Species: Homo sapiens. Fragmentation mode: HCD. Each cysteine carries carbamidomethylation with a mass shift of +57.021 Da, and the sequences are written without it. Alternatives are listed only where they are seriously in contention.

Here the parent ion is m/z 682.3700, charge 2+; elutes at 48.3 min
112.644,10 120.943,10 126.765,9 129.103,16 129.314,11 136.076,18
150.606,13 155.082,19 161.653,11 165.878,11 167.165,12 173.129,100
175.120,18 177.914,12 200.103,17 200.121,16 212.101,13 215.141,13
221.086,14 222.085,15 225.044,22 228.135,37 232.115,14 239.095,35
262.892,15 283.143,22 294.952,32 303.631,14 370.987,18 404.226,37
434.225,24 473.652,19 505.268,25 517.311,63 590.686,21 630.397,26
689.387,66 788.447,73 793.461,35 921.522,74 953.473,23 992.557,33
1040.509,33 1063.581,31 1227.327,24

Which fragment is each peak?
136.076 is imm(Y), 155.082 is b2-18, 175.120 is y1, 283.143 is b3-18, 404.226 is y3, 517.311 is y4, 630.397 is y5, 793.461 is y6, 921.522 is y7, 992.557 is y8

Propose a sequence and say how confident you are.
ATQAAQYLITQR
Confidence: confident, 99%

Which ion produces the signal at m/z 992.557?
m/z 992.557 is y8: the last 8 residues (AQYLITQR), charge 1+.

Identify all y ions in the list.
y1, y3, y4, y5, y6, y7 and y8.

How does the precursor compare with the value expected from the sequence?
The m/z should be 682.3701 in theory, so the error is -0.1 ppm.